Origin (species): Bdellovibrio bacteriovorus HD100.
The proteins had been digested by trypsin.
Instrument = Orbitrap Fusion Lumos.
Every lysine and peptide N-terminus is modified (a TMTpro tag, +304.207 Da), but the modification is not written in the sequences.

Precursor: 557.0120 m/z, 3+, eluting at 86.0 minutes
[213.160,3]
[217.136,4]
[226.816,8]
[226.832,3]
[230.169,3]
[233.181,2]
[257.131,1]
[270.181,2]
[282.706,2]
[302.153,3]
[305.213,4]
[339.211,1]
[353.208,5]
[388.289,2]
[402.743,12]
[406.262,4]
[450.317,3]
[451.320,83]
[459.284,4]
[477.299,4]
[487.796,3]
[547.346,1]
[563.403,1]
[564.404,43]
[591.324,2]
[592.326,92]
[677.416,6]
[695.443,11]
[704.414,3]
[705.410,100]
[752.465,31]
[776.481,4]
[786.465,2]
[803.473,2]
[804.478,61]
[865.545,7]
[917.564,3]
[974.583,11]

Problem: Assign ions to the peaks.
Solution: 213.16 (int(IV)); 270.18 (int(VLG)); 282.71 (y2 2+); 302.15 (int(LGM)); 305.21 (tag ion); 406.26 (b1); 451.32 (y1); 459.28 (b2-H2O); 477.30 (b2); 564.40 (y2); 592.33 (b3); 677.42 (a4); 695.44 (y3); 705.41 (b4); 752.47 (y4); 776.48 (a5); 786.47 (b5-H2O); 804.48 (b5); 865.55 (y5); 917.56 (b6); 974.58 (b7)

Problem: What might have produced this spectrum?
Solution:
1) TADIVLGMIK 99%

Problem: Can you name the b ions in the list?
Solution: b1, b2, b3, b4, b5, b6 and b7.

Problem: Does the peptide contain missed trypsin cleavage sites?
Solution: There are none.